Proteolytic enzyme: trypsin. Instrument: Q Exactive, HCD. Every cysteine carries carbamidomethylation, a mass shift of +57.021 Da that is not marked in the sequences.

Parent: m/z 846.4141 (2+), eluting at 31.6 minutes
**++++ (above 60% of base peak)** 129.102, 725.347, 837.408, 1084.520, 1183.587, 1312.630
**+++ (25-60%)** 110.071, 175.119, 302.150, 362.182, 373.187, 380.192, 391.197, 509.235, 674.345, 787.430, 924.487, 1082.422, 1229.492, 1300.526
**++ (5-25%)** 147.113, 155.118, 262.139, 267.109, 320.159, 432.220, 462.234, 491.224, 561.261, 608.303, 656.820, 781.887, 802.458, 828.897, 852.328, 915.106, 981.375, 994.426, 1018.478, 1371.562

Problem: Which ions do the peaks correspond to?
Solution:
  175.12 y1
  432.22 y3
  561.26 y4
  674.35 y5
  787.43 y6
  924.49 y7
  1084.52 y8
  1183.59 y9
  1312.63 y10
  656.82 y10++
  725.35 y11++
  781.89 y12++
  380.19 b3
  509.24 b4
  608.30 b5
  1018.48 b8
  362.18 b3-H2O
  491.22 b4-H2O
  837.41 parent-H2O++
  267.11 int. HE
  110.07 immonium H

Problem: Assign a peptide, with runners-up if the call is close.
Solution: ELHEVCHLLEQER
Reliability: 0.99

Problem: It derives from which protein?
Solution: Rab GTPase-binding effector protein 1 (RABEP1, Q15276), residues 258 to 270.